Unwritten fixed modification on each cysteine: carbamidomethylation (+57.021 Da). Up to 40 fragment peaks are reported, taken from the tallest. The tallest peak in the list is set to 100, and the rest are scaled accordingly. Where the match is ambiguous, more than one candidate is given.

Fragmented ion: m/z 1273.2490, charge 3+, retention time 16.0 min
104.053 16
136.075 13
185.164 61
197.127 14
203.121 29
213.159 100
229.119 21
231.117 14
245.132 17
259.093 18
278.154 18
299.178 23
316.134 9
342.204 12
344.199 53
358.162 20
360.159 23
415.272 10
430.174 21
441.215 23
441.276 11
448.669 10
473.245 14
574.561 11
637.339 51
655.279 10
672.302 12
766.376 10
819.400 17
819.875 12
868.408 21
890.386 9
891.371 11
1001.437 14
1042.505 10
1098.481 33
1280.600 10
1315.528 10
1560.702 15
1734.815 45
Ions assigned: 104.053 M immonium | 136.075 Y immonium | 185.164 a2 | 197.127 PV internal | 213.159 b2 | 229.119 VE internal | 259.093 EE internal | 278.154 y2 | 358.162 VEE internal | 441.215 y3 | 637.339 y5 | 766.376 y6 | 819.400 y13++ | 1042.505 y8 | 1280.600 y10 | 1734.815 y14
Sequences that fit:
- VLM(+15.99)VEEPSM(+15.99)NLEWLYGCPPPYHTFEEPVYMK: weak
- VLMVEEPSM(+15.99)NLEW(+15.99)LYGCPPPYHTFEEPVYMK: very weak
- VLMVEEP(+15.99)SM(+15.99)NLEWLYGCPPPYHTFEEPVYMK: very weak
The peaks do not settle the modification site.

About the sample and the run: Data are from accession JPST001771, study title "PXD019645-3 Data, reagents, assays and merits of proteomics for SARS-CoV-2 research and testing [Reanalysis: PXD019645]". The sample: material: cells. Proteins were cut into peptides with trypsin. MS/MS acquired on Orbitrap Fusion Lumos.